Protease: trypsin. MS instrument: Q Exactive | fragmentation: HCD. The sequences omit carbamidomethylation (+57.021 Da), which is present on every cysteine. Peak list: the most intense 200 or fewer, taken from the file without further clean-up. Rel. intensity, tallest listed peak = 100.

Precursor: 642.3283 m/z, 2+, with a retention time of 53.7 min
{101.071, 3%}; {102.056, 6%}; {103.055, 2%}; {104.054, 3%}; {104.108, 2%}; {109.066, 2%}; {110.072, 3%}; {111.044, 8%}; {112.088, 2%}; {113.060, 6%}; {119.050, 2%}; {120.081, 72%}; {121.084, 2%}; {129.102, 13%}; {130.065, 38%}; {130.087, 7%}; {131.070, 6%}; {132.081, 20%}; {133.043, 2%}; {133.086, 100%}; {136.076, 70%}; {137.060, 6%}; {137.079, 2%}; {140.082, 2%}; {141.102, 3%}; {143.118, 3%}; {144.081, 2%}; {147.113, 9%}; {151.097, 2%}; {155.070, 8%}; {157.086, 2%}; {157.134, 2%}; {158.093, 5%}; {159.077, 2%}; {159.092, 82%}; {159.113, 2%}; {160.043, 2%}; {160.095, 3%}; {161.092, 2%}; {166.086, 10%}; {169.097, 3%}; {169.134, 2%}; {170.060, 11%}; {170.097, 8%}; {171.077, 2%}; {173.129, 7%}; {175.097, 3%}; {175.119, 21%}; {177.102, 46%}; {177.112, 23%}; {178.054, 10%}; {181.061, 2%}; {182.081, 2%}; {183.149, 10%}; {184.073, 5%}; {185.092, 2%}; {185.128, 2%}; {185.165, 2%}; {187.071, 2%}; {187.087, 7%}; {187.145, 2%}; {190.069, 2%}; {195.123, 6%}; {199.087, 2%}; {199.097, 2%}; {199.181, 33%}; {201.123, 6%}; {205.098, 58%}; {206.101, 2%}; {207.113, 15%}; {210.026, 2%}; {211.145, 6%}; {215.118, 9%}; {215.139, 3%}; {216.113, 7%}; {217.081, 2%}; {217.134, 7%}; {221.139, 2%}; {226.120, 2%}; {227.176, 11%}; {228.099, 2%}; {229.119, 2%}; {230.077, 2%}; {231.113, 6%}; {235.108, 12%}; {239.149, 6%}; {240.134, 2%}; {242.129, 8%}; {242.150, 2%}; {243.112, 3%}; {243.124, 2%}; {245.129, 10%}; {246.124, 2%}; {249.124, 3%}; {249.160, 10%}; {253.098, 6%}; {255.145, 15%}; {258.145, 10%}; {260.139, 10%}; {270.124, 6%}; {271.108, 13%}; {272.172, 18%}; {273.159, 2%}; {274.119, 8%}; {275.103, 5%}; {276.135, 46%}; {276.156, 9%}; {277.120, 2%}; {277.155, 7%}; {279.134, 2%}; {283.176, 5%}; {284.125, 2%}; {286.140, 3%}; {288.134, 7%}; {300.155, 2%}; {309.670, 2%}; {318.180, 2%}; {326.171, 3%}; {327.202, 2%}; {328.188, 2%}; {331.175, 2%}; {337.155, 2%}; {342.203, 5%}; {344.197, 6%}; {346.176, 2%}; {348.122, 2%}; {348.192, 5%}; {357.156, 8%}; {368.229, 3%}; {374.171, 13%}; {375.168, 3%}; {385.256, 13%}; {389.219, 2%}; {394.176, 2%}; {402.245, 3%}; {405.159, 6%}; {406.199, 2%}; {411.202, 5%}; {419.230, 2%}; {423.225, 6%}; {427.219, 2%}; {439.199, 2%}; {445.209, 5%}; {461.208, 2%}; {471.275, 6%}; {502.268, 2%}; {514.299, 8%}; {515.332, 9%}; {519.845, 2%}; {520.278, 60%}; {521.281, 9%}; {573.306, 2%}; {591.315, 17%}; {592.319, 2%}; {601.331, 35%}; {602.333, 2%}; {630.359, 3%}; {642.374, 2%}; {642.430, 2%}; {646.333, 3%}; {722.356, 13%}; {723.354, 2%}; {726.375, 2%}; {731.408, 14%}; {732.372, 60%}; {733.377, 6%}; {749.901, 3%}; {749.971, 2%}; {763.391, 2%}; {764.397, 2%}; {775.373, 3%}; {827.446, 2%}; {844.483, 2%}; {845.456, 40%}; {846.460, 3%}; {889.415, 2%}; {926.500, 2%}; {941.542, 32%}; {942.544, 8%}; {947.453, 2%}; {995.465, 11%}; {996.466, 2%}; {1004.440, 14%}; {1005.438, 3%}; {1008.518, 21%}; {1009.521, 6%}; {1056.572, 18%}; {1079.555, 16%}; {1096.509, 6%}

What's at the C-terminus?
It is arginine (R).

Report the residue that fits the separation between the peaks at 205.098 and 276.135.
The spacing of 71.037 matches alanine (A), whose residue mass is 71.037.

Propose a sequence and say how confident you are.
* GFAYLMSELPR, 0.99

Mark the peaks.
175.12 y1, 272.17 y2, 385.26 y3, 514.30 y4, 601.33 y5, 732.37 y6, 845.46 y7, 1008.52 y8, 1079.56 y9, 205.10 b2, 276.14 b3, 439.20 b4, 158.09 y1-NH3, 255.15 y2-NH3, 368.23 y3-NH3, 827.45 y7-H2O, 187.09 b2-H2O, 177.10 a2, 411.20 a4, 348.12 MSE internal, 348.19 AYL internal, 427.22 SELP internal, 461.21 LMSE internal, 102.06 immonium E, 104.05 immonium M, 112.09 immonium R-NH3, 120.08 immonium F, 136.08 immonium Y, 121.08 immonium F M+1, 137.08 immonium Y M+1, 206.10 b2 M+1, 602.33 y5 M+1, 733.38 y6 M+1, 846.46 y7 M+1, 1009.52 y8 M+1

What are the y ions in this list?
y1, y2, y3, y4, y5, y6, y7, y8 and y9.